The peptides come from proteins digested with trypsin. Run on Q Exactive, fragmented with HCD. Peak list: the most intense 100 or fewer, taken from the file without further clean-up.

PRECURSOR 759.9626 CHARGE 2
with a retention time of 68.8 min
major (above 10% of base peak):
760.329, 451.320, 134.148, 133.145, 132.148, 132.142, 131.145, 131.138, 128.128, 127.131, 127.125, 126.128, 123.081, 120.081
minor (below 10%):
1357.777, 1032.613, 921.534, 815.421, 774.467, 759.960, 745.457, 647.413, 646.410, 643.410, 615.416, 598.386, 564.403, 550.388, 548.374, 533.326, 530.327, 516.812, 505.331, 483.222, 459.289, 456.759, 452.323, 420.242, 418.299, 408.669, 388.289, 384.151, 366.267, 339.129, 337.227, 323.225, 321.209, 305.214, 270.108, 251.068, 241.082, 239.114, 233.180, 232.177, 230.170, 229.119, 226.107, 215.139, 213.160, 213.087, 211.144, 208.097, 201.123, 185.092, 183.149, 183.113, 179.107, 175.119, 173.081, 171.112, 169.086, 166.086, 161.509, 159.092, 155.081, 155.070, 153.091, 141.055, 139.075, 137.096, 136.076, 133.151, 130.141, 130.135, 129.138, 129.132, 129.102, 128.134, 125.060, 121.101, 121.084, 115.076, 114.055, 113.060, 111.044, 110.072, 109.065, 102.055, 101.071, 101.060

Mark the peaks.
ion	m/z
reporter ion	134.15
reporter ion	133.15
reporter ion	128.13
reporter ion	127.13
reporter ion	126.13
reporter ion	132.14
reporter ion	132.15
reporter ion	127.13
y1	451.32
reporter ion	131.15
imm. F	120.08
reporter ion	131.14
intact tag	305.21
reporter ion	128.13
reporter ion	133.15
b1	420.24
reporter ion	129.14
reporter ion	130.14
reporter ion	130.14
reporter ion	129.13
b2	533.33
b4	774.47
y1 iso1	452.32
imm. Q	101.07
b3	646.41
y2	598.39
b5	921.53
y3	745.46
a2	505.33
imm. F iso1	121.08
precursor(2+)	759.96
b3 iso1	647.41

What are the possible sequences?
(tmtpro)-DLLQFFK(tmtpro), probability 0.98

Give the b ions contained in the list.
b1, b2, b3, b4 and b5.

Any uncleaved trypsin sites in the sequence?
Zero.

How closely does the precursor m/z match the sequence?
That is an error of +0.2 ppm, since the calculated m/z is 759.9624.